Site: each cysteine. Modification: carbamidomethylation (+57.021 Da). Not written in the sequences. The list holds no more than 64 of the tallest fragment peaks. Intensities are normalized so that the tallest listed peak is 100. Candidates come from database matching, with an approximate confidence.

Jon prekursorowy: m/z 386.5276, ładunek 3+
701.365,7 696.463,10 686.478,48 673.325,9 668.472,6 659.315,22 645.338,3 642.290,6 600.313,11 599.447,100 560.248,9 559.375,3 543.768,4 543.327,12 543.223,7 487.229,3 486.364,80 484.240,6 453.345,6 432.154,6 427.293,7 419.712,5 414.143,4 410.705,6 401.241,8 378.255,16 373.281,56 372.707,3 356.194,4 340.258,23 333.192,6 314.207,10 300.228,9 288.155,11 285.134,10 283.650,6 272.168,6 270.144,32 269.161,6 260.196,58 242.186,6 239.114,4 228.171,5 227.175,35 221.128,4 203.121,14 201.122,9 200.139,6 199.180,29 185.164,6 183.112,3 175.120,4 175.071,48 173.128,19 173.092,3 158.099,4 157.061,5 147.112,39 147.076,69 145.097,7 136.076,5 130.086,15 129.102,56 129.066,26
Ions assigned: 145.097 [a2], 173.092 [b2], 269.161 [y2], 356.194 [y3], 410.705 [y7-H2O++], 419.712 [y7++], 484.240 [y8-H2O++], 543.768 [y9++], 600.313 [y5], 701.365 [y6]
Likeliest peptide: ATFHTPFSHL
How sure: strong
Modified residues: none | Monoisotopic mass: 1156.5665 Da | Precursor error: -4.8 ppm | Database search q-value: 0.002 | Specificity: one end was not made by the enzyme

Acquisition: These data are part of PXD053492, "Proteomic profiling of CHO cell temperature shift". The origin of the sample is Cricetulus griseus. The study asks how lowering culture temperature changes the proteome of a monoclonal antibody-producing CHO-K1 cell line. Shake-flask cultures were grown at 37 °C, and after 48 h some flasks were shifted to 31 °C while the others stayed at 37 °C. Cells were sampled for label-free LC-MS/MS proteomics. Experimental condition: strain: CHO-K1 (monoclonal antibody producing); material: cells; medium: SFM-II; treatment: temperature shift to 31 °C. Digestion of the proteins employed trypsin. How were the spectra acquired? On Orbitrap Eclipse, using HCD.